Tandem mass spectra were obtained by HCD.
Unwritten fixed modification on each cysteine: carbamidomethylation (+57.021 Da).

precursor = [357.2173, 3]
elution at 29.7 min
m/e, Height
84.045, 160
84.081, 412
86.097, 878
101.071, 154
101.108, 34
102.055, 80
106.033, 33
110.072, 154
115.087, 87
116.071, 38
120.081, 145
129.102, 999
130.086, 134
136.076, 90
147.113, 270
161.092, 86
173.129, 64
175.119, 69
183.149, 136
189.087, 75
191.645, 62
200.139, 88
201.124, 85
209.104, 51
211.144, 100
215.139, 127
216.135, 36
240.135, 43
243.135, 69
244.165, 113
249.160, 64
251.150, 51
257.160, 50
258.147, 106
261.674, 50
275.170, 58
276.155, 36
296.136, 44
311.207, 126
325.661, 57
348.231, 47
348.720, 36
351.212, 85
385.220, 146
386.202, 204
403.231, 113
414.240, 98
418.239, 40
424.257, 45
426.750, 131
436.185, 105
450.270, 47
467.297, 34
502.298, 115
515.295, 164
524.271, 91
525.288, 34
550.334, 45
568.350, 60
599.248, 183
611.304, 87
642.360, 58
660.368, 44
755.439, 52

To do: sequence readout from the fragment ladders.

The precursor's neutral mass is 1068.630 Da, given m/z 357.2173 and charge 3+.

y series, C-terminal end first, starting from the mass of water plus a proton (19.018):
y1 147.113: +128.095 = K
y2 275.170: +128.057 = Q
y3 403.231: +128.061 = Q
y4 502.298: +99.067 = V
y6 660.368: +158.070 = possibly A + S, or G + T
Gap from the last y ion to MH+: 409.27 = residues left unassigned

Stepping through the b ions from the N-terminus, beginning from a proton (1.007):
b2 200.139: +199.132 = possibly A + K
b 467.297: +267.158 = residues left unassigned
b 568.350: +101.053 = T

The complement of y 660.368 lies 210.14 from b 200.139: possibly L/I + P
The complement of y 660.368 lies 57.02 from b 467.297: G

Together the steps give <gap 199.132><gap 210.14>GTVQQK, with each open stretch written as its mass.

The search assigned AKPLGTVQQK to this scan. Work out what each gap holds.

199.132 Da is AK, whose residues add up to 199.132.
210.14 Da is PL, whose residues add up to 210.137.
The peptide's calculated mass is 1068.629 Da.

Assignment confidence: confident
Peaks accounted for:
84.045 → immonium Q-NH3
84.081 → immonium K-NH3
86.097 → immonium L/I
101.071 → immonium Q
101.108 → immonium K
129.102 → y1-H2O
130.086 → y1-NH3
147.113 → y1
200.139 → b2
257.160 → y2-H2O
258.147 → y2-NH3
275.170 → y2
351.212 → precursor-H2O+++
385.220 → y3-H2O
386.202 → y3-NH3
403.231 → y3
426.750 → y8-H2O++
450.270 → b5-NH3
467.297 → b5
502.298 → y4
550.334 → b6-H2O
568.350 → b6
642.360 → y6-H2O
660.368 → y6
755.439 → y7-H2O